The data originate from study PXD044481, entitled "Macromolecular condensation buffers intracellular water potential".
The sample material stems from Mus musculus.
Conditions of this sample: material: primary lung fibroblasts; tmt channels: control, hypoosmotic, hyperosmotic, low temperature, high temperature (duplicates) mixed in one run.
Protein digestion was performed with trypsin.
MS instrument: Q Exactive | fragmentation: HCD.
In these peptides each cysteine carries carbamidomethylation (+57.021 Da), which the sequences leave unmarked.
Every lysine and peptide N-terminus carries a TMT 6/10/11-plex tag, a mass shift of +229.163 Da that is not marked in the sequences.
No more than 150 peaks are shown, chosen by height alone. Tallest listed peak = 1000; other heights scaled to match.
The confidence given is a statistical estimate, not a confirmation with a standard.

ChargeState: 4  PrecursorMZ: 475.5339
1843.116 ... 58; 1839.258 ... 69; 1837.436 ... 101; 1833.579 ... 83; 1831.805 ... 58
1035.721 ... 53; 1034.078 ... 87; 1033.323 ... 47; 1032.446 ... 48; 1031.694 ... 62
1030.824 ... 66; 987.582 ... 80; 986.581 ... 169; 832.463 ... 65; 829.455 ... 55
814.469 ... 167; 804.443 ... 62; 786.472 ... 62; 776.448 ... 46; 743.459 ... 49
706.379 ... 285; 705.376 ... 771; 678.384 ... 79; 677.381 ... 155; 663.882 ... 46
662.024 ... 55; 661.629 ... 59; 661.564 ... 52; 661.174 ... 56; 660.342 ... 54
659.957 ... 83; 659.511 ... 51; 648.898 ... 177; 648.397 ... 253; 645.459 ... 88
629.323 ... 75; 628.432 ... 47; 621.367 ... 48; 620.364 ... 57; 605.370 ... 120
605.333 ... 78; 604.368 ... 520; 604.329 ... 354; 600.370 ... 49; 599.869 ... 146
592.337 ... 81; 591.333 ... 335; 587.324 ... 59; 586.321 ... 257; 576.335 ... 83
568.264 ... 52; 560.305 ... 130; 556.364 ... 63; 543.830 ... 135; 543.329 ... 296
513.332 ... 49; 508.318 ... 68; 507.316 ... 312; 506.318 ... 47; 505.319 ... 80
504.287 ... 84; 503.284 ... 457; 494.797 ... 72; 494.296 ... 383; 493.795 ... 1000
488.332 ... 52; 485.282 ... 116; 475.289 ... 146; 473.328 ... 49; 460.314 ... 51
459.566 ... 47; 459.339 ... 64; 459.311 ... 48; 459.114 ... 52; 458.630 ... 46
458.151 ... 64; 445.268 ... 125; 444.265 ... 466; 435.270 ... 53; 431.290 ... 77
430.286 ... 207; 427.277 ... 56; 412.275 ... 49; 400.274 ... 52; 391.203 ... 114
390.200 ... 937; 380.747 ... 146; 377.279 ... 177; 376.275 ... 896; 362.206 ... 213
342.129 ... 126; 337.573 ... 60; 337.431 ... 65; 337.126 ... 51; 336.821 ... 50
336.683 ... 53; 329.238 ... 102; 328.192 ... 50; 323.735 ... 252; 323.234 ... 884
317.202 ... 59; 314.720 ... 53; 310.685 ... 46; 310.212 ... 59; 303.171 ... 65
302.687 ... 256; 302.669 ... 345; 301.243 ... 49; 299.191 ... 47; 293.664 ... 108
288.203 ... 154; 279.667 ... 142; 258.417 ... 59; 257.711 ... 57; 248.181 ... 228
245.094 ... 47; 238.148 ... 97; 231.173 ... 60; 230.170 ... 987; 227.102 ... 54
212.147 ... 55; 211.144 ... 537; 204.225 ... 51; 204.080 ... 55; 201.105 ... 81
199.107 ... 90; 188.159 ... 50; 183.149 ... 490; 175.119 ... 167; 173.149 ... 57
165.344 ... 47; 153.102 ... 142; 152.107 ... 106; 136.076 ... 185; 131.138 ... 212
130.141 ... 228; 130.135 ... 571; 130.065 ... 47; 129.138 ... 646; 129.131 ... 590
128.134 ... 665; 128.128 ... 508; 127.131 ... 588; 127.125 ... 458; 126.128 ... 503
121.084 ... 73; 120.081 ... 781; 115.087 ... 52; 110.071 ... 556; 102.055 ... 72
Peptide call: CLTPLVPEDLRK (99%)
Molecular formula: C79[13C]8H149N19[15N]2O23S
Cleavages seen: 9 of 11
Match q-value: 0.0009
Protein match: Double-strand-break repair protein rad21 homolog (Rad21, Q61550)
Protein positions: 392-403
Protein's organism: Mus musculus
Annotation:
ion	m/z
imm. E	102.055
reporter	126.128
reporter	127.125
reporter	127.131
reporter	128.128
reporter	128.134
reporter	129.131
reporter	129.138
reporter	130.135
reporter	130.141
reporter	131.138
tag ion	230.170
tag ion isotope	231.173
internal PLV	310.212
y3-NH3++	314.720
y3++	323.234
y3++ isotope	323.735
internal PED	342.129
a1	362.206
y1	376.275
y1 isotope	377.279
y4++	380.747
b1	390.200
b1 isotope	391.203
y6++	493.795
y6++ isotope	494.296
y6++ 2nd isotope	494.797
b2	503.284
b2 isotope	504.287
y7++	543.329
y7++ isotope	543.830
a3	576.335
b3-H2O	586.321
b3-H2O isotope	587.324
y8++	599.869
y8++ isotope	600.370
b3	604.329
b3 isotope	605.333
y3-NH3	628.432
y3	645.459
y9++	648.397
y9++ isotope	648.898
y4-NH3	743.459
a5	786.472
b5	814.469
y6	986.581
y6 isotope	987.582